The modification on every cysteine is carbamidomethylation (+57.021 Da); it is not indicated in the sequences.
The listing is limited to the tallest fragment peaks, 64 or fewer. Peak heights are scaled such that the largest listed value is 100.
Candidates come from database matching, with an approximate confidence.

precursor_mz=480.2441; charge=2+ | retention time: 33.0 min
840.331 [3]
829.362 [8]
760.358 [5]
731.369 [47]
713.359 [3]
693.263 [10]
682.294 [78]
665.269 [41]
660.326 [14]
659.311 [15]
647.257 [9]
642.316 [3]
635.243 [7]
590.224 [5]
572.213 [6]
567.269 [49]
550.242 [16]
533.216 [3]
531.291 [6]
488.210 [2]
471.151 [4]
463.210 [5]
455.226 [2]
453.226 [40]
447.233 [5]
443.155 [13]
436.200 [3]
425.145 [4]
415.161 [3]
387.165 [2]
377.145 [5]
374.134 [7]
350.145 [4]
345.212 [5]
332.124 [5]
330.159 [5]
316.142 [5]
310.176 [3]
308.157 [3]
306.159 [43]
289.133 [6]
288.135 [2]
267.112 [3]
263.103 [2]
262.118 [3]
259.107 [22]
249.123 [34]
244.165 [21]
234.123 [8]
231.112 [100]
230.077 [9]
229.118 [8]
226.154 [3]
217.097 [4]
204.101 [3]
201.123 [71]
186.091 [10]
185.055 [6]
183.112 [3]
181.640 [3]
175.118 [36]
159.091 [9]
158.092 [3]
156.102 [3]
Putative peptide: DIAEWTPK, likely
Observed mass: 958.474 Da
Peak identities:
840.331 [3] "none"
829.362 [8] "none"
760.358 [5] "none"
731.369 [47] "y6"
713.359 [3] "y6-H2O"
693.263 [10] "none"
682.294 [78] "none"
665.269 [41] "none"
660.326 [14] "none"
659.311 [15] "none"
647.257 [9] "none"
642.316 [3] "y5-H2O"
635.243 [7] "none"
590.224 [5] "none"
572.213 [6] "none"
567.269 [49] "none"
550.242 [16] "none"
533.216 [3] "none"
531.291 [6] "y4"
488.210 [2] "AEWT internal"
471.151 [4] "none"
463.210 [5] "none"
455.226 [2] "none"
453.226 [40] "none"
447.233 [5] "none"
443.155 [13] "none"
436.200 [3] "none"
425.145 [4] "none"
415.161 [3] "none"
387.165 [2] "AEW internal"
377.145 [5] "none"
374.134 [7] "none"
350.145 [4] "none"
345.212 [5] "y3"
332.124 [5] "none"
330.159 [5] "none"
316.142 [5] "none"
310.176 [3] "none"
308.157 [3] "none"
306.159 [43] "none"
289.133 [6] "none"
288.135 [2] "none"
267.112 [3] "none"
263.103 [2] "none"
262.118 [3] "none"
259.107 [22] "none"
249.123 [34] "none"
244.165 [21] "y2"
234.123 [8] "none"
231.112 [100] "none"
230.077 [9] "none"
229.118 [8] "b2"
226.154 [3] "y2-H2O"
217.097 [4] "none"
204.101 [3] "none"
201.123 [71] "a2"
186.091 [10] "none"
185.055 [6] "none"
183.112 [3] "none"
181.640 [3] "none"
175.118 [36] "none"
159.091 [9] "Imm-W"
158.092 [3] "none"
156.102 [3] "none"

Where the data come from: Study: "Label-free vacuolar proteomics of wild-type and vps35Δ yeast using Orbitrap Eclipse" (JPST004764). Species: Saccharomyces cerevisiae. Proteins were subjected to digestion with trypsin. The instrument was Orbitrap Eclipse, and the fragmentation method was HCD.